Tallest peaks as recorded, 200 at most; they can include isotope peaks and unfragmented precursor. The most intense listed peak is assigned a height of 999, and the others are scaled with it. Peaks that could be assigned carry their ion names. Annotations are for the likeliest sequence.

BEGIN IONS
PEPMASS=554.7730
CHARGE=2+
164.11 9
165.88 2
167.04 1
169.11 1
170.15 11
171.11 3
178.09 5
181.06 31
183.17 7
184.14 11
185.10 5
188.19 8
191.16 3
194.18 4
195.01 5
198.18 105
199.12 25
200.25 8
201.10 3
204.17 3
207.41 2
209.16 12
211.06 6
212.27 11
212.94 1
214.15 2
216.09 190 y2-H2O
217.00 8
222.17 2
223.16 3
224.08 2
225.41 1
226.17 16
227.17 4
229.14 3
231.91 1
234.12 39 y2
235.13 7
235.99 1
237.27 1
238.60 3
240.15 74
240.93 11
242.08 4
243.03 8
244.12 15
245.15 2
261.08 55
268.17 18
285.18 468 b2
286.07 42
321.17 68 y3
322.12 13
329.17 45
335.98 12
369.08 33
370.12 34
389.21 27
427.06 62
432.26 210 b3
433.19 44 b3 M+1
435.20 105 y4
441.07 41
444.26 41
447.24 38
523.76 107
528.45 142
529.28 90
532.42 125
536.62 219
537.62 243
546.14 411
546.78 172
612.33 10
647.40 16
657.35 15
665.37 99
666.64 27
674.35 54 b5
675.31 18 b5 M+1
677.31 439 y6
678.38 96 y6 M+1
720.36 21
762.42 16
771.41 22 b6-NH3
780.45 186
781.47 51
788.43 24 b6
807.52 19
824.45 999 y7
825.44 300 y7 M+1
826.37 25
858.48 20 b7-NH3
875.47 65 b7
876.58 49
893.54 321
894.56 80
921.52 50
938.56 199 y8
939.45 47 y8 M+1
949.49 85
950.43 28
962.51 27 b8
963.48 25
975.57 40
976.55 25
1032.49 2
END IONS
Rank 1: [Carbamidomethyl]-LNFNQNSSK (prob. 85%) / something else (prob. 15%)
Mods: carbamidomethylation on the N-terminus
Precursor error: +0.5 ppm
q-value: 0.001
From protein: SWI/SNF complex subunit SWI3 (SWI3, P32591)
Residues: 727-735
Protein's organism: Saccharomyces cerevisiae

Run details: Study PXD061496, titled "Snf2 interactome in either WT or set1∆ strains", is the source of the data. Source species: Saccharomyces cerevisiae. Recorded for this sample: material: Snf2-GFP affinity purification; extract: GFP nanobody pull-down, in-gel trypsin digest. The peptides result from digestion with trypsin. Spectra from Orbitrap Fusion. Low-resolution MS/MS; allow 0.5 m/z on fragment masses.